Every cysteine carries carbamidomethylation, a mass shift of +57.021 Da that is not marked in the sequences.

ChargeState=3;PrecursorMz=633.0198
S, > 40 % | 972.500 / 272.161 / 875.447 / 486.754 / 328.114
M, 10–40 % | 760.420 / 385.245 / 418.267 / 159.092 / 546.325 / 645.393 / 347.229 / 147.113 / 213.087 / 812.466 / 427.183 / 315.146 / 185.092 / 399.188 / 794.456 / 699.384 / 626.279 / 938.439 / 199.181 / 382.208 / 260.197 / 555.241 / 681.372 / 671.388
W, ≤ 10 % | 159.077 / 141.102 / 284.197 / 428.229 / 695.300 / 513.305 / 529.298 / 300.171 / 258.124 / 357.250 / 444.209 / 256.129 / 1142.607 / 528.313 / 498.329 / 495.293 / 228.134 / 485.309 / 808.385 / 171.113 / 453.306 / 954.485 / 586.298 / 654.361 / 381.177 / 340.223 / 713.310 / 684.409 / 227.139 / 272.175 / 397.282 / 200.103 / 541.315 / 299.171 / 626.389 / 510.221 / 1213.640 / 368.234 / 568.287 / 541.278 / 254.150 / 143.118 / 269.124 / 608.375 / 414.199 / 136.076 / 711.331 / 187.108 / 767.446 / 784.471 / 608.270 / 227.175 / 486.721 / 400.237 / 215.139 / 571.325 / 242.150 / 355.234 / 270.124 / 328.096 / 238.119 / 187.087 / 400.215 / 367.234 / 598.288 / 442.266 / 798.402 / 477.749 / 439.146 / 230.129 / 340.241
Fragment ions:
internal GL-CO	143.12
y1	147.11
b2	159.08
W immonium	159.09
internal GL	171.11
internal PD-CO	185.09
internal LI-CO	199.18
internal QA	200.10
internal PD	213.09
internal LI	227.18
internal VQ	228.13
internal WA-CO	230.13
internal AGL	242.15
b3-H2O	254.15
internal WA	258.12
y2	260.20
b3	272.16
internal IW-CO	272.18
internal GLI	284.20
internal VQA	299.17
internal IW	300.17
internal WAG	315.15
internal PDD	328.11
y3	347.23
a4	357.25
b4-H2O	367.23
b4	385.25
internal GLII	397.28
internal DVQA	414.20
y4	418.27
internal PDDV	427.18
internal IWAG	428.23
y9-H2O++	477.75
y9++	486.75
b5	498.33
y5-H2O	528.31
y5-NH3	529.30
y5	546.33
internal PDDVQ	555.24
internal PDDVQA	626.28
y6	645.39
b6	684.41
y7	760.42
a8	784.47
b8-H2O	794.46
b8	812.47
y8	875.45
y9-H2O	954.49
y9	972.50
y11	1142.61
y12	1213.64
Proposed sequence: TGLIIWAGLPDDVQASLK [0.99]
Formula: C87H141N21O26 | Calculated monoisotopic mass: 1896.0357 Da | Bond coverage: 16 of 17 | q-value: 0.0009 | Measured neutral mass: 1896.038 Da | Residues the ladder does not order: T1-G2

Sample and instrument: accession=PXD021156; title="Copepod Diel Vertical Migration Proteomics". Experimental condition: organism: Pleuromamma xiphias; material: whole body (single copepod); setting: open ocean, subtropical Atlantic, plankton tow. Digest: trypsin. Instrument: Q Exactive; fragmentation: HCD.